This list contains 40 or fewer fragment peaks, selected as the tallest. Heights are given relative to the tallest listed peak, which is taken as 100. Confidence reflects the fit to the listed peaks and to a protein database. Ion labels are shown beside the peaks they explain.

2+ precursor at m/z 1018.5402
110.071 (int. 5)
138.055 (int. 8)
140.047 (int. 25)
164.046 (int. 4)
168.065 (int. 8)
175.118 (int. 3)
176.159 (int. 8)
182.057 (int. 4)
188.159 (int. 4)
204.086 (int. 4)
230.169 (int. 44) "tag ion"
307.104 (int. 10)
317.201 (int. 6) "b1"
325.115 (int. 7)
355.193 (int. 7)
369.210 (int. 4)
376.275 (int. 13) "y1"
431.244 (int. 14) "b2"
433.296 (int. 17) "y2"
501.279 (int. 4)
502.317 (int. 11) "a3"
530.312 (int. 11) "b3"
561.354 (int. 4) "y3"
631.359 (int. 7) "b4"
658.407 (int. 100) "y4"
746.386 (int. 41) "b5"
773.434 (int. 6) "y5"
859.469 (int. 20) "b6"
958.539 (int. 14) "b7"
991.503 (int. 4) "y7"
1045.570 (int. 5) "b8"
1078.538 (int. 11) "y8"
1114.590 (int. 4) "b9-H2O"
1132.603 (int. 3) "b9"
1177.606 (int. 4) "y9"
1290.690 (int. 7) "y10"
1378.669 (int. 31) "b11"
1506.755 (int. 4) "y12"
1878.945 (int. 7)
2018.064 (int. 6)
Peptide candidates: {"(+229.16)-SNVTDLVSSMDPQGK(+229.16)": "99%"}
Calculated mass: 2035.0662 Da
Matched intensity: 76%
Bond coverage: 14 of 14
Protein's organism: Nematostella vectensis

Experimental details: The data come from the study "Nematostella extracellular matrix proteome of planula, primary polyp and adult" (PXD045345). In terms of species, the sample is from Nematostella vectensis. Recorded for this sample: material: decellularized mesoglea (extracellular matrix). Protein cleavage by trypsin. The mass spectrometer was Q Exactive.